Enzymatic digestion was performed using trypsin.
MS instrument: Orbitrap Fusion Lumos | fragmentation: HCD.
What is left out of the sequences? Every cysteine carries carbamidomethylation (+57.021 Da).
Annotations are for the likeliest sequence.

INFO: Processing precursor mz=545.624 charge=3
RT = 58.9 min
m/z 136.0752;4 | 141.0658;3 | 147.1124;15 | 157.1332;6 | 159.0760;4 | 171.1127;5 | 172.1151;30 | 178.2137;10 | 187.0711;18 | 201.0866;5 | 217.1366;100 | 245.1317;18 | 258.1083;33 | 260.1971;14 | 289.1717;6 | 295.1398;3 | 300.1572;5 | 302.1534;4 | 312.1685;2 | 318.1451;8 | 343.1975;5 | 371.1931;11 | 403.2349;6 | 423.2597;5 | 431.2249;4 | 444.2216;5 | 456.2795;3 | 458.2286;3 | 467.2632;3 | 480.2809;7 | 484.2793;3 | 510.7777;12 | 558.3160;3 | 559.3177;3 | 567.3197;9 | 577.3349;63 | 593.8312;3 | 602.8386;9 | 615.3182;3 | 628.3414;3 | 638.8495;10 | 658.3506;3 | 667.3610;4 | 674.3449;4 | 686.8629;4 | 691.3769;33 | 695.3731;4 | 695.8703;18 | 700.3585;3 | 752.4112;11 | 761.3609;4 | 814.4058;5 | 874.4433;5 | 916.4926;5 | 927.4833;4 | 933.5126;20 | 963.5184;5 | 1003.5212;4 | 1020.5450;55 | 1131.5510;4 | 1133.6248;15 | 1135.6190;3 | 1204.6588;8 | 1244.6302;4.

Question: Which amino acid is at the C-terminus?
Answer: Lysine, written K.

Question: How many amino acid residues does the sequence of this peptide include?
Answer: Length: 14 residues.

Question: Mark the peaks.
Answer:
m/z 147.1124: y1+ +K
m/z 260.1971: y2+ +I
m/z 423.2597: y3+ +Y
m/z 480.2809: y4+ +G
m/z 577.3349: y5+ +P
m/z 289.1717: y5++
m/z 691.3769: y6+ +N
m/z 933.5126: y7+ +K[+114.0429]
m/z 467.2632: y7++
m/z 1020.5450: y8+ +S
m/z 510.7777: y8++
m/z 1133.6248: y9+ +L
m/z 567.3197: y9++
m/z 1204.6588: y10+ +A
m/z 602.8386: y10++
m/z 667.3610: y11++ +E
m/z 695.8703: y12++ +G
m/z 752.4112: y13++ +L
m/z 245.1317: b2+ +ML
m/z 302.1534: b3+ +G
m/z 615.3182: b6+ +EAL
m/z 674.3449: y6-NH3+
m/z 916.4926: y7-NH3+
m/z 1003.5212: y8-NH3+
m/z 558.3160: y9-H2O++
m/z 593.8312: y10-H2O++
m/z 658.3506: y11-H2O++
m/z 686.8629: y12-H2O++
m/z 217.1366: a2+
m/z 159.0760: internal GE-CO
m/z 171.1127: internal LG
m/z 187.0711: internal GE
m/z 201.0866: internal EA
m/z 258.1083: internal GEA
m/z 300.1572: internal LGE
m/z 318.1451: internal PGY
m/z 371.1931: internal LGEA
m/z 444.2216: internal SK[+114.0429]N
m/z 136.0752: imm. Y

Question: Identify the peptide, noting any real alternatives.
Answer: MLGEALSK[+114.0429]NPGYIK
Assignment confidence: high

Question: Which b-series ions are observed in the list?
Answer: b2, b3 and b6.